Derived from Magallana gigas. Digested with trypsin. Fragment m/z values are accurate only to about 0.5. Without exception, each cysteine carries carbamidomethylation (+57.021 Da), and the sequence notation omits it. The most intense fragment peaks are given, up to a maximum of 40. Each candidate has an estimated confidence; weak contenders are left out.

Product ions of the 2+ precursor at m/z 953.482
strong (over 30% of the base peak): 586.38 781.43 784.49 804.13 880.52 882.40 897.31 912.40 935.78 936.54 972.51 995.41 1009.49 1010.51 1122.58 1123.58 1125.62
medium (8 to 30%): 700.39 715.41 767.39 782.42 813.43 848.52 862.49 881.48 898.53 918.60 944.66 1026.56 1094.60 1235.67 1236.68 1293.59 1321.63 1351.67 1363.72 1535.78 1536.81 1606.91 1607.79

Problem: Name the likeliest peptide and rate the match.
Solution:
  LWAGDQILEVNYEDLK | confident

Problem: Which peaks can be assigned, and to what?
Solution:
- 781.43: y(6)
- 880.52: y(7)
- 1009.49: y(8)
- 1122.58: y(9)
- 1235.67: y(10)
- 1363.72: y(11)
- 1535.78: y(13)
- 1606.91: y(14)
- 804.13: y(14) 2+
- 784.49: b(7)
- 1026.56: b(9)
- 1125.62: b(10)
- 862.49: y(7)-H2O
- 767.39: b(7)-NH3
- 897.31: y(15) 2+ or b(8)
- 944.66: precursor-H2O 2+
- 782.42: y(6) isotope
- 881.48: y(7) isotope
- 1010.51: y(8) isotope
- 1123.58: y(9) isotope
- 1236.68: y(10) isotope
- 1536.81: y(13) isotope
- 1607.79: y(14) isotope

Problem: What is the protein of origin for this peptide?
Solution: Multiple PDZ domain protein (CGI_10010649, K1R7T1), residues 1914 to 1929 (other genes whose proteins hold it: 8).

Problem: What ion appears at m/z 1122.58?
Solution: The ion observed at m/z 1122.58 is y(9). It represents the last 9 residues (LEVNYEDLK), charge 1+.

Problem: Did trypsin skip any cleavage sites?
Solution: None present.